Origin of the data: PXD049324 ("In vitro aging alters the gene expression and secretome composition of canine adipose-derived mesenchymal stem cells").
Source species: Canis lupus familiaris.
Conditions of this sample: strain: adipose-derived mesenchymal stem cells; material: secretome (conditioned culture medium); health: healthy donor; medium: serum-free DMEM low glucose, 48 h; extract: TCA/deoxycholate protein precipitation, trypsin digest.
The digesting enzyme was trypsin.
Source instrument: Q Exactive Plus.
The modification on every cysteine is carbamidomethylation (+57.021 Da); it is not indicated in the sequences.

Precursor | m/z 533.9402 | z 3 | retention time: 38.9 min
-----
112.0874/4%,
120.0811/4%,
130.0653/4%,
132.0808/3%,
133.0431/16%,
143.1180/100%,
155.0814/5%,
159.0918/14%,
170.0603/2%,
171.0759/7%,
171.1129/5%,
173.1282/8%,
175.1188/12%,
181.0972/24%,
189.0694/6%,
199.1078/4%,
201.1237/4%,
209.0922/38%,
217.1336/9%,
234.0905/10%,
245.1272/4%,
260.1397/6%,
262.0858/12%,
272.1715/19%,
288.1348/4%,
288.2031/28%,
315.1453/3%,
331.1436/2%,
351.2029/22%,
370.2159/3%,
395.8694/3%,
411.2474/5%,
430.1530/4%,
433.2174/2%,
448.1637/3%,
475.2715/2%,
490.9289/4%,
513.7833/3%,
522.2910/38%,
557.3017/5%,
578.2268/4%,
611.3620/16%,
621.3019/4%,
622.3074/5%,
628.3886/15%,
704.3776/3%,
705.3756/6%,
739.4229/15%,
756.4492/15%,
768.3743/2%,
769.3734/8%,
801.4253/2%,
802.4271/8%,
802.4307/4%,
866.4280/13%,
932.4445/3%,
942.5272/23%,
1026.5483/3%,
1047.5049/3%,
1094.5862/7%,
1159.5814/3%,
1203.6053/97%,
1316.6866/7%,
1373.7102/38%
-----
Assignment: EPGICTWQSLRPR
Est. probability: 0.99
Formula: C69H110N22O20S; Calculated monoisotopic mass: 1598.7987 Da; Share of listed intensity explained: 73%; Cleavages seen: 10 of 12; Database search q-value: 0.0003; Source protein: Metalloproteinase inhibitor 1 (TIMP1, P81546); Taxon: Canis lupus
Peak identities: 143.1180 [int(GI-28)] | 1203.6053 [y9] | 1373.7102 [y11] | 522.2910 [y8^2+] | 209.0922 [b2-18] | 942.5272 [y7] | 272.1715 [y2] | 611.3620 [y5-17] | 133.0431 [C(cam) immonium] | 739.4229 [y6-17] | 756.4492 [y6] | 628.3886 [y5] | 159.0918 [W immonium] | 175.1188 [y1] | 262.0858 [int(CT)] | 234.0905 [int(CT-28)] | 173.1282 [int(SL-28)] | 1316.6866 [y10] | 260.1397 [int(TW-28)] | 411.2474 [y3-17] | 155.0814 [int(PG)] | 171.1129 [int(GI)] | 112.0874 [R-17 immonium] | 490.9289 [y12^3+] | 288.1348 [int(TW)] | 199.1078 [a2] | 201.1237 [int(SL)] | 430.1530 [int(CTW-18)] | 1026.5483 [y8-17] | 370.2159 [y6-17^2+] | 315.1453 [int(WQ)] | 448.1637 [int(CTW)] | 331.1436 [int(GIC)]